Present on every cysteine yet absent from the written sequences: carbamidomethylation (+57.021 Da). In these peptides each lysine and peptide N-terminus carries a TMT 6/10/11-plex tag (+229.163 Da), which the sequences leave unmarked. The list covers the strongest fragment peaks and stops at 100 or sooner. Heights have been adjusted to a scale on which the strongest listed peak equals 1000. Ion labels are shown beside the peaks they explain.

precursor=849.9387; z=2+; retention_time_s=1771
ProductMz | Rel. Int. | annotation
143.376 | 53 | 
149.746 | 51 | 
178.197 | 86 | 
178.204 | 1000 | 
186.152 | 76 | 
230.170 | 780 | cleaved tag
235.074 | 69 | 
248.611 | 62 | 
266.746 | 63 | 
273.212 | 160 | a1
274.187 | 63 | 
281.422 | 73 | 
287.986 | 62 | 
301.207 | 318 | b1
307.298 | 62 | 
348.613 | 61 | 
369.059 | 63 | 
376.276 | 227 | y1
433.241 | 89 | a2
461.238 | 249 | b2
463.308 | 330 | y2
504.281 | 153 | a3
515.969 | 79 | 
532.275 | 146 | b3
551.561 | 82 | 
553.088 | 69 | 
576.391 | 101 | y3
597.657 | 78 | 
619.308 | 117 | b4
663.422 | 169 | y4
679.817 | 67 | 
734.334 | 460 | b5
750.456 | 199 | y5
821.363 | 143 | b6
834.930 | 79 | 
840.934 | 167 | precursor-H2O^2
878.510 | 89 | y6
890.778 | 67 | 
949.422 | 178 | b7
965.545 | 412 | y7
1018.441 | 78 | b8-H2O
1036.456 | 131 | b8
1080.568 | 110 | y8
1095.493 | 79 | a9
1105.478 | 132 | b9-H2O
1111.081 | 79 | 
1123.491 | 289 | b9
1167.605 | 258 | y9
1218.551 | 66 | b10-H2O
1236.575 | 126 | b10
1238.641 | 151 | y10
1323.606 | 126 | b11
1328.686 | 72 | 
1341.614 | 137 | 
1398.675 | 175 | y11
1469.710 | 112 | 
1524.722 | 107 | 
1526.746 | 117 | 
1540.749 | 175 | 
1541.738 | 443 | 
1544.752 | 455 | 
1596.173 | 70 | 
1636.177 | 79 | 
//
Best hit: ACASDSQSSISK
Confidence: secure, 99%
Precursor error: -1.9 ppm
Matched intensity: 60%
Bond coverage: 11 of 11
Protein: Phosphatidylinositol-3,5-bisphosphate 3-phosphatase MTMR3 (Mtmr3, Q8K296)
Taxon: Mus musculus
Residues whose order the peaks leave open: none

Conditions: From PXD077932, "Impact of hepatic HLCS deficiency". The sample is from Mus musculus. Conditions of this sample: run type: fraction series; material: liver; genotype: Hlcs floxed; time: 24 h fasted; tmt mix: eGFP-injected control and iCre-injected Hlcs liver knockout; fraction: 15. The peptides result from digestion with trypsin. Data were collected with HCD fragmentation on Orbitrap Fusion Lumos.